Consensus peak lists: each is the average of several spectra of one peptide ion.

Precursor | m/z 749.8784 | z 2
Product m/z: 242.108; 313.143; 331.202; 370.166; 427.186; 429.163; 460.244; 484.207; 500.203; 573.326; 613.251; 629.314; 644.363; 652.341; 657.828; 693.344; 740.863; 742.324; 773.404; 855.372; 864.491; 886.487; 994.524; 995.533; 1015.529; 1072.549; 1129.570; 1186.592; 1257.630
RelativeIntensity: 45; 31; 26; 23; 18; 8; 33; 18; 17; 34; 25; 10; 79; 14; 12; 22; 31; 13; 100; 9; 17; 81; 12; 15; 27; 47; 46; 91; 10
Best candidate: (ac)-AAGAGGGELEALEGVR [confident, 99%]
Calculated mass: 1497.7423 Da; Bond coverage: 13 of 15; Order not fixed by the main ion series: G14-R16
What each peak is:
242.108 b3
313.143 b4
331.202 y3
370.166 b5
427.186 b6
460.244 y4
484.207 b7
573.326 y5
613.251 b8
629.314 y13²⁺
644.363 y6
657.828 y14²⁺
693.344 y15²⁺
740.863 parent-H2O²⁺
773.404 y7
855.372 b10
886.487 y8
1015.529 y9
1072.549 y10
1129.570 y11
1186.592 y12
1257.630 y13

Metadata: The biological material was derived from Zea mays. MS/MS fragmentation: CID.